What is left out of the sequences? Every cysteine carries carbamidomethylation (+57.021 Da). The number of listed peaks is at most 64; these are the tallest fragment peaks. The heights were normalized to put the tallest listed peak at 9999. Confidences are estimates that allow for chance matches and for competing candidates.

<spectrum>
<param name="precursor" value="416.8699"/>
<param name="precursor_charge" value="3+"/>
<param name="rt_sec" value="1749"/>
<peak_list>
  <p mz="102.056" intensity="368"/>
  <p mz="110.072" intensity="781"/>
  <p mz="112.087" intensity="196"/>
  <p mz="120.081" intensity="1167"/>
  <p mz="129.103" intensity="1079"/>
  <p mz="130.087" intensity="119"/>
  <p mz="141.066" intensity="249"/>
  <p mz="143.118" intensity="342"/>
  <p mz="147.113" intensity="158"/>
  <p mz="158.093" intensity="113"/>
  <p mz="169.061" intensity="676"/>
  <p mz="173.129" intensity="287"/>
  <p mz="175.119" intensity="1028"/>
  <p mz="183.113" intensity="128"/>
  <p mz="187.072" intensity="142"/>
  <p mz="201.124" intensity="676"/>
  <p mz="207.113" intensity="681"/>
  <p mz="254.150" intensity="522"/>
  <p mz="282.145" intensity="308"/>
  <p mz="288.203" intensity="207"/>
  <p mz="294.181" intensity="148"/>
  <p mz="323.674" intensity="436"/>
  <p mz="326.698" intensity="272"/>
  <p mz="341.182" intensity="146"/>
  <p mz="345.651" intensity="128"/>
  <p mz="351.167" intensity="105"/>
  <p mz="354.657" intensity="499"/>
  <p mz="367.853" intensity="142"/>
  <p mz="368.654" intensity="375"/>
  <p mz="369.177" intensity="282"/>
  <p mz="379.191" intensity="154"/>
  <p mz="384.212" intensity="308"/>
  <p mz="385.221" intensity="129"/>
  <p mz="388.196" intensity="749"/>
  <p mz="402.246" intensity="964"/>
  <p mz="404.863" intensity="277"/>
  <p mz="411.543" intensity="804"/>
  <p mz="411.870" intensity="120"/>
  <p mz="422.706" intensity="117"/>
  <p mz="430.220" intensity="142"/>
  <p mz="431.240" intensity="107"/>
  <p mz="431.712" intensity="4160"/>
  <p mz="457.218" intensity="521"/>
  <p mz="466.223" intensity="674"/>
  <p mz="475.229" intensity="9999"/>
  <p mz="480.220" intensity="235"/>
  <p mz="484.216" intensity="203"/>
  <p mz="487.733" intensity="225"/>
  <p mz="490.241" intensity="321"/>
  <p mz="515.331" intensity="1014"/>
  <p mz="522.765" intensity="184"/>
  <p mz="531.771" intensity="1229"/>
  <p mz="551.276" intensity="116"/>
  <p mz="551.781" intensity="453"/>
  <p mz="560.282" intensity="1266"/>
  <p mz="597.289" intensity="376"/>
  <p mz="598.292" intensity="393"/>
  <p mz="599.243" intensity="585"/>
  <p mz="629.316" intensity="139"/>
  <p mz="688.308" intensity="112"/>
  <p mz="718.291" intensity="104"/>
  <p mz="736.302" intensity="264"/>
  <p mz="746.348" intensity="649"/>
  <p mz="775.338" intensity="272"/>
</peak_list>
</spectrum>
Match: EGLSSERWER
Probability correct: 99%
Monoisotopic mass: 1247.5895 Da | Share of listed intensity explained: 61% | Backbone bonds with an ion: 8 of 9 | Protein's organism: Homo sapiens | Neutral mass: 1247.588 Da | Residues whose order the peaks leave open: W8-E9
Interpreted peaks: {"a1": 102.056, "imm(R-NH3)": 112.087, "y1-NH3": 158.093, "b2-H2O": 169.061, "int. LS-CO": 173.129, "y1": 175.119, "int. LS-H2O": 183.113, "b2": 187.072, "int. LS": 201.124, "b3-H2O": 282.145, "y4 2+": 323.674, "b4-H2O": 369.177, "y5-H2O 2+": 379.191, "y5 2+": 388.196, "y6-H2O 2+": 422.706, "y6 2+": 431.712, "y7-H2O 2+": 466.223, "y7 2+": 475.229, "y3": 490.241, "y8-H2O 2+": 522.765, "y8 2+": 531.771, "y9-H2O 2+": 551.276, "y9 2+": 560.282, "y4-NH3": 629.316}

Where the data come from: This one is from Homo sapiens. Recorded for this sample: strain: U2OS; material: cells; method: Q Exactive HF; fraction: F1. Enzymatic digestion was performed using trypsin. Fragmented by HCD.